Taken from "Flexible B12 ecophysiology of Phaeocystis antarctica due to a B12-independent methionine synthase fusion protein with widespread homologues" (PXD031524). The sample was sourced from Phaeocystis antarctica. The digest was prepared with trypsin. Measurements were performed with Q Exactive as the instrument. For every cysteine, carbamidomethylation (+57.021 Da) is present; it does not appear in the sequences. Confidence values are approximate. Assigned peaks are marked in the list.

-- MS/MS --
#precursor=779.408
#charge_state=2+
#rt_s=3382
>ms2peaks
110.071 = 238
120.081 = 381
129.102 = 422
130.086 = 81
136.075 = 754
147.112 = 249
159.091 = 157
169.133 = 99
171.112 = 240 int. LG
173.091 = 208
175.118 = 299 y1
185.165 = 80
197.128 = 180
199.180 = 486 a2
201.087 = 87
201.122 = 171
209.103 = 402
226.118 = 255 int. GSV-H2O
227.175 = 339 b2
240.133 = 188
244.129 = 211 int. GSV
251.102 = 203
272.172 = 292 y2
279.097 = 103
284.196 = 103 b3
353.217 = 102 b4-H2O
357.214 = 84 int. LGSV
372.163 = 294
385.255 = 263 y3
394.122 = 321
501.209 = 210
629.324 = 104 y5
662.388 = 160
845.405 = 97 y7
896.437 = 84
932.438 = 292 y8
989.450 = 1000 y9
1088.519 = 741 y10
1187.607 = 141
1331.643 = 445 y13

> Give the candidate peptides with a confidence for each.
ILGSVVGSTDEDIPR (confident, 99%)

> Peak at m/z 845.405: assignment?
m/z 845.405, ion y7, the last 7 residues (TDEDIPR), charge 1+.

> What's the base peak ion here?
m/z 989.450 is due to y9, that is, the last 9 residues (GSTDEDIPR), charge 1+.

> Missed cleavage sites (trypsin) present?
Count: 0.

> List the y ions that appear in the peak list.
y1, y2, y3, y5, y7, y8, y9, y10 and y13.